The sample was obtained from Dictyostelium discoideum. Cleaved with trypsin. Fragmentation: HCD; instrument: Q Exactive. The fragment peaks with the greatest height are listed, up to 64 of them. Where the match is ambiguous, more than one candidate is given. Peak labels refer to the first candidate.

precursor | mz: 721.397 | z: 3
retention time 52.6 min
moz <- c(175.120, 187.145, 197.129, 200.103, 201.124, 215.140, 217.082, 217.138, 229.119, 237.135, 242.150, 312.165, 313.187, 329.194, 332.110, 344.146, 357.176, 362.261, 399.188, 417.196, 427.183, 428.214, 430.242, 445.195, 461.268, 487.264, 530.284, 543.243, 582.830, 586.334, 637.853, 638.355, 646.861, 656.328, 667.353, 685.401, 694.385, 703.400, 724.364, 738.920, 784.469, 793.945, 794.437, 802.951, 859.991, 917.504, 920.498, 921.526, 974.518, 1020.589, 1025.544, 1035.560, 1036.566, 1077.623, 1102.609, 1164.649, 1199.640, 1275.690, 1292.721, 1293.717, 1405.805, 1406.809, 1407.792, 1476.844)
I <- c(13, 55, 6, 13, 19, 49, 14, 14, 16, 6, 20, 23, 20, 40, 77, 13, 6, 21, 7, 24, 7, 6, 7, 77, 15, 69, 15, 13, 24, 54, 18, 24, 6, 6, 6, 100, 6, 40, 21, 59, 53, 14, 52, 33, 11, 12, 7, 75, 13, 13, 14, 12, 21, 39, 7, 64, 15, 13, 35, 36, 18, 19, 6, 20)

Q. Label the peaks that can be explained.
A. y1 +R 175.120, y3 +PG 329.194, y4 +T 430.242, y5 +G 487.264, y6 +V 586.334, y7 +V 685.401, y8 +V 784.469, y9 +H 921.526, y9++ 461.268, y10 +V 1020.589, y11 +G 1077.623, y12 +S 1164.649, y12++ 582.830, y13 +Q 1292.721, y13++ 646.861, y14 +L 1405.805, y14++ 703.400, y15 +A 1476.844, y15++ 738.920, y16++ +Q 802.951, y19++ +DDI 974.518, b2 +IT 215.140, b4 +DD 445.195, y3-NH3 312.165, y13-NH3 1275.690, y13-H2O++ 637.853, y16-H2O++ 793.945, y16-NH3++ 794.437, b2-H2O 197.129, b4-H2O 427.183, a2 187.145, a4 417.196, int. QA 200.103, int. DI-CO 201.124, int. TD 217.082, int. DI 229.119, int. VH 237.135, int. IQ 242.150, int. IQA 313.187, int. TDD 332.110, int. DDI 344.146, int. DIQ 357.176, int. DIQA 428.214, y13-H2O++ isotope 638.355, y13 isotope 1293.717, y14 isotope 1406.809

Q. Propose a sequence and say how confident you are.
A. ITDDIQALQSGVHVVVGTPGR (99%)